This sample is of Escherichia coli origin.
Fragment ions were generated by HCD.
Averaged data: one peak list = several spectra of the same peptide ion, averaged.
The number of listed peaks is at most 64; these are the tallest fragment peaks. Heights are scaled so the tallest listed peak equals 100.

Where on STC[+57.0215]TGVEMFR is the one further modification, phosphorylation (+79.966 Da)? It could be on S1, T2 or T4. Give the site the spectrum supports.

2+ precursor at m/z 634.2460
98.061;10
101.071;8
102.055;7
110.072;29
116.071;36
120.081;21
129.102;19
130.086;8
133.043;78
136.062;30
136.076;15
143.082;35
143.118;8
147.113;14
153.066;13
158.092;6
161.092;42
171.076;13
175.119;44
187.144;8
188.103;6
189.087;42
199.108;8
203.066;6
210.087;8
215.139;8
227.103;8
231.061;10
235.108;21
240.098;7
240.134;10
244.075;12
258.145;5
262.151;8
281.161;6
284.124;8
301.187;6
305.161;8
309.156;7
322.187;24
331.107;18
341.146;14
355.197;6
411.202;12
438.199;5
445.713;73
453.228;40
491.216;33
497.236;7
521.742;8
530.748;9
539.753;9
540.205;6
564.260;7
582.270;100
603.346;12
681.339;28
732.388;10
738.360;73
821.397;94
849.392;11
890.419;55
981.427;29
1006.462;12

The modification is placed on T4, which gives STC[+57.0215]T[+79.9663]GVEMFR. The modification must be on T4, not on T2, to fit b2 at 189.087 and y8++ at 540.205. When tested against b2 at 189.087 and y8++ at 540.205, the placement at T4 holds and the placement at S1 does not.

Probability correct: 0.99
Identified fragments:
mz,ion
102.055,imm E
120.081,imm F
133.043,imm C(cam)
158.092,y1-NH3
161.092,a2
171.076,b2-H2O
175.119,y1
189.087,b2
305.161,y2-NH3
322.187,y2
331.107,b3-H2O
411.202,y7-H3PO4++
453.228,y3
491.216,y8-H3PO4++
540.205,y8++
564.260,y4-H2O
582.270,y4
681.339,y5
738.360,y6
821.397,y7-H3PO4
981.427,y8-H3PO4